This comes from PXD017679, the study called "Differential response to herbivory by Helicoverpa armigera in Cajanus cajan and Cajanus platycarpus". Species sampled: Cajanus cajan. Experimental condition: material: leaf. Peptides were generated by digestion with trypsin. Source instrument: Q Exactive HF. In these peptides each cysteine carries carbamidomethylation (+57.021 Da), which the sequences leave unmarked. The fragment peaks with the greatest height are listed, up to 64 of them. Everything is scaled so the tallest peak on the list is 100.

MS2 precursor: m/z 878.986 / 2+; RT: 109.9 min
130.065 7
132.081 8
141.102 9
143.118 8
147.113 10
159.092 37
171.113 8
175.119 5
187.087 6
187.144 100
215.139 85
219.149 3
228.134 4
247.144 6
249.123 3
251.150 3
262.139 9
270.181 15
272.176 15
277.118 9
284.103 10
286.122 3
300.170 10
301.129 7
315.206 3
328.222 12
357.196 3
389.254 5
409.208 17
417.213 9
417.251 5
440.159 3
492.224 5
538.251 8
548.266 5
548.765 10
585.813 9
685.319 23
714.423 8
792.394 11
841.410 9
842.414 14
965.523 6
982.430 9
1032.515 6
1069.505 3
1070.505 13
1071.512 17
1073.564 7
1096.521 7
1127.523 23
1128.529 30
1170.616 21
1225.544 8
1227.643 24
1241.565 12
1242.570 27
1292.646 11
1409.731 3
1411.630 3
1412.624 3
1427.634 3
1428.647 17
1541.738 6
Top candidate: GIVFLGPPAISMAALGDK
Reliability: 0.99
Competing matches: none in contention
Molecular formula: C81H133N19O22S | Share of listed intensity explained: 17% | Bonds covered: 9 of 17 | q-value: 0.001 | From protein: Acetyl-CoA carboxylase (KK1_025241, A0A151SDE1) | Position in protein: 147-164 | Protein's organism: Cajanus cajan | Observed mass: 1755.957 Da
Marked peaks: 143.12 is a2, 147.11 is y1, 171.11 is b2, 262.14 is y2, 270.18 is b3, 389.25 is a4, 417.25 is b4, 585.81 is y12^2, 792.39 is y8, 1073.56 is y11, 1170.62 is y12, 1227.64 is y13
Looks chimeric with: TIIWNGPMGVFEFDK (2+, m/z 877.43): 215.14 is b2, 328.22 is b3, 409.21 is y3, 538.25 is y4, 685.32 is y5, 841.41 is y7, 1069.51 is y9